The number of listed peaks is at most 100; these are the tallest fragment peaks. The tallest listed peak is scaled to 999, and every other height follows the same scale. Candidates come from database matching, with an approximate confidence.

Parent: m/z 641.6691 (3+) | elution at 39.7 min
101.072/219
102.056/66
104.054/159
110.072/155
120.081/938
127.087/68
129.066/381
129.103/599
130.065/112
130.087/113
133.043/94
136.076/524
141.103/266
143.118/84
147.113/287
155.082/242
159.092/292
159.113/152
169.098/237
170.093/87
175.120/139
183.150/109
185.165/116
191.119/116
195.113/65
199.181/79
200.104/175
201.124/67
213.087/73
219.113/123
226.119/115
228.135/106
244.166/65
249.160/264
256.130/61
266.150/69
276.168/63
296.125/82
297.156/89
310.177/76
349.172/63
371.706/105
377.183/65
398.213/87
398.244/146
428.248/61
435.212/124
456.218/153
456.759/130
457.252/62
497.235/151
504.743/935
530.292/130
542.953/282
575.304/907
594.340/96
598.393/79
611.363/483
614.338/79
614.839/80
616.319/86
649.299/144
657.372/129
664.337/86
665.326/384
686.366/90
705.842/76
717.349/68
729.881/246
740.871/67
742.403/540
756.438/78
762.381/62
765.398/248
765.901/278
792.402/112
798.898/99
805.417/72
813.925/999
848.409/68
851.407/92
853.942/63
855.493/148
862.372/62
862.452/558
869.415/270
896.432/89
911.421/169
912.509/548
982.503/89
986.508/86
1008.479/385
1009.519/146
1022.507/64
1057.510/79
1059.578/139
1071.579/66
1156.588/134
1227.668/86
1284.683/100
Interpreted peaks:
y_1+: 147.113
y_2+: 244.166
y_4+: 398.244
y_6+: 611.363
y_7+: 742.403
y_7++: 371.706
y_8+: 855.493
y_8++: 428.248
y_9+: 912.509
y_9++: 456.759
y_10+: 1059.578
y_10++: 530.292
y_12+: 1227.668
y_12++: 614.338
y_13+: 1284.683
y_14++: 686.366
y_15++: 729.881
y_16++: 765.398
y_17++: 813.925
y_18++: 862.452
y_18+++: 575.304
b_2+: 129.066
b_3+: 200.104
b_4+: 297.156
y_1-H2O+: 129.103
y_1-NH3+: 130.087
y_6-NH3+: 594.340
y_17-NH3++: 805.417
y_18-NH3++: 853.942
a_2+: 101.072
internal GP-CO: 127.087
internal AP-CO: 141.103
internal GP: 155.082
internal AP: 169.098
internal AF-CO: 191.119
internal PP: 195.113
internal AF: 219.113
internal GPA: 226.119
internal PAS: 256.130
internal APP: 266.150
internal PPASSG: 497.235
Imm-M: 104.054
Imm-F: 120.081
y_12++ isotope: 614.839
y_16++ isotope: 765.901
Peptide candidates:
- GAAPPASSGPAFGLMGRPGPK: 99%
Mods: none
Molecular formula: C85H135N25O24S
Calculated monoisotopic mass: 1921.9833 Da
Precursor error: +1.2 ppm
Matched intensity: 58%
Order not fixed by the main ion series: G1-A2, P10-A11, G16-R17, P18-G19

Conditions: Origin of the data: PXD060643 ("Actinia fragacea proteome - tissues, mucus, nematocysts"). Species of origin: Actinia fragacea. The sample: extract: SDT buffer protein extract, trypsin digest. Digested with trypsin. Instrument: Q Exactive HF, HCD.